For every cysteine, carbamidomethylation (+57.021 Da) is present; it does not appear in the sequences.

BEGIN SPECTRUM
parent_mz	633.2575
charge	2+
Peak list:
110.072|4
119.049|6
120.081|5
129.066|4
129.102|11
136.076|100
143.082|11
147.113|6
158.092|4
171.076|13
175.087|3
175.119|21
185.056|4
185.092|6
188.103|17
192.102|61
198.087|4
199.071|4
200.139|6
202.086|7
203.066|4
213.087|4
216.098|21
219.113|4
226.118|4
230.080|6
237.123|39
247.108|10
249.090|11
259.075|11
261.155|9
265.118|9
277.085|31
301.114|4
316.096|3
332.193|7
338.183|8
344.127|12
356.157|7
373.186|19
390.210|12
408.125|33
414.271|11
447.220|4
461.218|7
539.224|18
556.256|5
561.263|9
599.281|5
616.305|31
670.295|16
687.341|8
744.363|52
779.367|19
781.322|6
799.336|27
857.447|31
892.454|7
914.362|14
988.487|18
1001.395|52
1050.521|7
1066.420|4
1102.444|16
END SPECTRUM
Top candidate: YTSDENW[+31.9898]YR (0.90)
Modifications: dioxidation on W7
Chemical formula: C55H72N14O21
Monoisotopic mass: 1264.4996 Da
Mass error: +0.6 ppm
Explained intensity: 37%
Precursor neutral mass: 1264.500 Da
Residues whose order the peaks leave open: none
Ions assigned: immonium Y 136.076, y7 1001.395, a2 237.123, y5 799.336, y1 175.119, y3-NH3 539.224, y8 1102.444, y4 670.295, y6 914.362, b2-H2O 247.108, b2 265.118, y2 338.183, y5-H2O 781.322, y3 556.256, y1-NH3 158.092

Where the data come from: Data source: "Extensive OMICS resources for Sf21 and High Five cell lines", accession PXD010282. The study's record names Spodoptera frugiperda and Trichoplusia ni. Conditions of this sample: strain: Sf21; material: cells; extract: tryptic peptides, high pH reversed-phase prefractionated; method: MaxQuant Andromeda peak list, HCD FTMS. Protease: trypsin. Multiply charged fragments may be listed at their singly charged m/z, since the data were charge-deconvoluted.